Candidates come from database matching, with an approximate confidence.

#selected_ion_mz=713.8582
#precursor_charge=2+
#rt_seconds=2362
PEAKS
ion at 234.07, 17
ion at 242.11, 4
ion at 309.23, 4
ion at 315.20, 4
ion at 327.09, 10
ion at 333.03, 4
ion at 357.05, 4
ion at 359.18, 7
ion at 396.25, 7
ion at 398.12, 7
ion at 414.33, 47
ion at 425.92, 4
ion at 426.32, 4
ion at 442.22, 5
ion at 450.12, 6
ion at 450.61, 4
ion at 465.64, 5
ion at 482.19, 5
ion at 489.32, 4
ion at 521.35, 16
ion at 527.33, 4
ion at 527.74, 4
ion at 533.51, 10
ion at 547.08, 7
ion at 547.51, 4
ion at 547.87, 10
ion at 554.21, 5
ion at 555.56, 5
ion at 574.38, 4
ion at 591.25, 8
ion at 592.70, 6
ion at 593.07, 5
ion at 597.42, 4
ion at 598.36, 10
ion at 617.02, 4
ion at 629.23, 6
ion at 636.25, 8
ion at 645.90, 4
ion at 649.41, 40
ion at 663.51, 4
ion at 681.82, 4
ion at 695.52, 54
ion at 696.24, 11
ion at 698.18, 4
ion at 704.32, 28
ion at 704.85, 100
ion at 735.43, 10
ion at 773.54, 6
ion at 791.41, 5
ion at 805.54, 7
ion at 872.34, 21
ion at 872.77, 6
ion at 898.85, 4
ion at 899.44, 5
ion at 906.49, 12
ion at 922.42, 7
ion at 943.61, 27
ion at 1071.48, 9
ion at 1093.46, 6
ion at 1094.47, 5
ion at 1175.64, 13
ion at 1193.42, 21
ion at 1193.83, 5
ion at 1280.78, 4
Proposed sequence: ELIQAHVDATDSK (99%)
Modified residues: none; Calculated monoisotopic mass: 1425.7100 Da; Bond coverage: 9 of 12; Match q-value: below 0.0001; Protein match: glutamate synthase (ferredoxin) (AB1Y20_015122, A0AB34JWX6); Observed mass: 1425.702 Da; Order not shown by the fragments: T10-D11, S12-K13
Interpreted peaks: 234.07 [y2], 450.12 [y4], 521.35 [y5], 636.25 [y6], 649.41 [y12^2], 704.85 [parent-H2O^2], 735.43 [y7], 773.54 [b7-H2O], 791.41 [b7], 872.34 [y8], 906.49 [b8], 943.61 [y9], 1071.48 [y10], 1175.64 [b11-H2O], 1193.42 [b11]

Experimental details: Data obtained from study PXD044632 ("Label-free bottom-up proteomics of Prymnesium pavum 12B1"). Species: Prymnesium parvum. Lyophilized cells lysed in urea/SDS buffer, sonicated, reduced (DTT), alkylated (IAA), trypsin digested; nanoLC C18 (150 mm) 183-min gradient, Orbitrap Fusion positive mode, data-dependent HCD with ion-trap MS2. Experimental condition: strain: 12B1; material: lyophilized cell pellet; extract: tryptic peptides (urea/SDS lysate). Digested with trypsin. The mass spectrometer used was Orbitrap Fusion, with CID as the fragmentation method. MS2 resolution: low (0.5 m/z tolerance).